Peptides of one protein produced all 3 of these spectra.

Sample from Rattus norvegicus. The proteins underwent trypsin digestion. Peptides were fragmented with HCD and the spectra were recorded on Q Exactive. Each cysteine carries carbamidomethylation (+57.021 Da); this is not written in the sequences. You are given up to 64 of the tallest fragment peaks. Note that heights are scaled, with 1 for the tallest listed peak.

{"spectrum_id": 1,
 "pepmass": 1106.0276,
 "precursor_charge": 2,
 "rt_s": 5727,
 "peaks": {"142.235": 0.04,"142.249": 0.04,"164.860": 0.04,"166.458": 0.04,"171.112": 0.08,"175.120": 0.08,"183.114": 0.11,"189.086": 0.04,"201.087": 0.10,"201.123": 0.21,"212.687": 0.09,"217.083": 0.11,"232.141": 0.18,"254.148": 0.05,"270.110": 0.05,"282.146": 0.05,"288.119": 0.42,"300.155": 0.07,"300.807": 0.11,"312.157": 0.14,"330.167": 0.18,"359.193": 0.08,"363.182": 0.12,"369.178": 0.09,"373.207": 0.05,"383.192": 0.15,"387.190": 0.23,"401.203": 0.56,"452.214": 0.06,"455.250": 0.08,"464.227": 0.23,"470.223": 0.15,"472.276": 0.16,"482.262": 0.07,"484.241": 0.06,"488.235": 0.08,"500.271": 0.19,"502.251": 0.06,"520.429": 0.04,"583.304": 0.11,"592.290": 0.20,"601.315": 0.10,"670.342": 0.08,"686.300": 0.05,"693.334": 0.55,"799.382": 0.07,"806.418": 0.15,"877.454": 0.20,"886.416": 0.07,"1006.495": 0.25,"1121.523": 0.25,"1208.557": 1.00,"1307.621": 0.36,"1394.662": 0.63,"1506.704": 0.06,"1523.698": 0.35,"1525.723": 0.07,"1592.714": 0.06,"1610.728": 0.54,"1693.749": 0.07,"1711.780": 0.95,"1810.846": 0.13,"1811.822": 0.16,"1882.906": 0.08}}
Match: LSEAVTSESVSDEAITQTMGR
Confidence: 0.99
Explained peaks: 1208.557 (y11) | 1711.780 (y16) | 1394.662 (y13) | 401.203 (b4) | 693.334 (y6) | 1610.728 (y15) | 288.119 (SEA internal) | 1307.621 (y12) | 1523.698 (y14) | 1006.495 (y9) | 1121.523 (y10) | 387.190 (SEAV internal) | 464.227 (y4) | 201.123 (b2) | 592.290 (y5) | 877.454 (y8) | 500.271 (b5) | 232.141 (y2) | 330.167 (b3) | 472.276 (a5) | 806.418 (y7) | 383.192 (b4-H2O) | 312.157 (b3-H2O) | 1810.846 (y17) | 363.182 (y3) | 217.083 (SE internal) | 583.304 (b6-H2O) | 183.114 (b2-H2O) | 201.087 (EA internal) | 601.315 (b6) | 359.193 (AVTS internal) | 670.342 (b7-H2O) | 175.120 (y1) | 171.112 (AV internal) | 1693.749 (y16-H2O) | 799.382 (b8-H2O) | 886.416 (b9-H2O) | 482.262 (b5-H2O) | 300.155 (EAV internal) | 1592.714 (y15-H2O) | 270.110 (SEA-H2O internal) | 373.207 (a4) | 282.146 (EAV-H2O internal) | 189.086 (TS internal)

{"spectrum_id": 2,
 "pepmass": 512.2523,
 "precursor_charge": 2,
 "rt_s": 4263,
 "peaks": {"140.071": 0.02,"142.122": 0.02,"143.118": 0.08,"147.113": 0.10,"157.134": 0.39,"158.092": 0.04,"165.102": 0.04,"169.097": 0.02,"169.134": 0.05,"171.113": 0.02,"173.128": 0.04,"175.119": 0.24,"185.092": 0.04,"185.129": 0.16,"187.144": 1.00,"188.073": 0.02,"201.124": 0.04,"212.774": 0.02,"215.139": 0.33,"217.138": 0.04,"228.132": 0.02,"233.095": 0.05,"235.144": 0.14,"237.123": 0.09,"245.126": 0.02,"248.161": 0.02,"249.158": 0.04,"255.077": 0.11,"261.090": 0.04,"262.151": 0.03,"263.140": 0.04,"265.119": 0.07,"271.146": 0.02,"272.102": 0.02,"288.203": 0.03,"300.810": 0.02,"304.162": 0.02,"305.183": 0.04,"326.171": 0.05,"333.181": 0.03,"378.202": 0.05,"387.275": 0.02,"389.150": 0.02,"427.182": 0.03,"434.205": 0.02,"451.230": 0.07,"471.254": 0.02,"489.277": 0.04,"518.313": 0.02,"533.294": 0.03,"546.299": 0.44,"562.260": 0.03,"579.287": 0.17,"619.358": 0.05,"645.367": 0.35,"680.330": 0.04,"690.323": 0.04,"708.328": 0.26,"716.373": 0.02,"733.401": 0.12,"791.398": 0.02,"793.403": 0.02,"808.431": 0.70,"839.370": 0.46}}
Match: ALMEQFER
Confidence: 0.99
Explained peaks: 839.370 (y6) | 157.134 (a2) | 708.328 (y5) | 175.119 (y1) | 579.287 (y4) | 185.129 (b2) | 451.230 (y3) | 690.323 (y5-H2O) | 158.092 (y1-NH3) | 562.260 (y4-NH3) | 304.162 (y2) | 434.205 (y3-NH3) | 389.150 (MEQ internal)

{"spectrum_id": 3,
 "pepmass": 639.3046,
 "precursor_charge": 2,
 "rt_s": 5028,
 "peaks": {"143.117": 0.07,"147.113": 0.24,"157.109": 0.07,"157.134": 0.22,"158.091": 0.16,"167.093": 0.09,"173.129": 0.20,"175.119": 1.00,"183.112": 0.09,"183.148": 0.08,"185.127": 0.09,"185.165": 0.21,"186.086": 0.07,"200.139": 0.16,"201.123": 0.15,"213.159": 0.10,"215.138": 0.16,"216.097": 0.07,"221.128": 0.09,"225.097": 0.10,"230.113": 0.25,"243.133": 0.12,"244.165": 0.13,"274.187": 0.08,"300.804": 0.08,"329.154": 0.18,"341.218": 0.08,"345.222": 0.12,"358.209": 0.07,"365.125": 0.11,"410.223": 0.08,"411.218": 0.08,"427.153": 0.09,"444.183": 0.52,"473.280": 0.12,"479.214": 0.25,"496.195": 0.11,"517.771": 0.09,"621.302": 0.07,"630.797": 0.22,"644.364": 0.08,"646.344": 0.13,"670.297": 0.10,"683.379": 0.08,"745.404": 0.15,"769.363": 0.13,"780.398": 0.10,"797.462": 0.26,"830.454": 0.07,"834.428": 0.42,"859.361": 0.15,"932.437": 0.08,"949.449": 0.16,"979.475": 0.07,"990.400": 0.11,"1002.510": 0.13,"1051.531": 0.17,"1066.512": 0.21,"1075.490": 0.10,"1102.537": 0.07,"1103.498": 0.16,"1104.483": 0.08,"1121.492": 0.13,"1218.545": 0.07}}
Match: RGDDWTQMLR
Confidence: 0.99
Explained peaks: 175.119 (y1) | 444.183 (b4) | 834.428 (y6) | 630.797 (parent-NH3²⁺) | 329.154 (b3) | 949.449 (y7) | 158.091 (y1-NH3) | 1103.498 (b9) | 859.361 (b7) | 1121.492 (y9) | 990.400 (b8) | 1075.490 (a9) | 427.153 (b4-NH3) | 1104.483 (y9-NH3) | 932.437 (y7-NH3) | 157.109 (y1-H2O)

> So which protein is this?
Threonine synthase-like 2 (Thnsl2, Q5M7T9).

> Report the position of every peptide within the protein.
ALMEQFER (339-346), LSEAVTSESVSDEAITQTMGR (360-380), RGDDWTQMLR (457-466).

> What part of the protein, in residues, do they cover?
39 of 485 residues, which is 8%.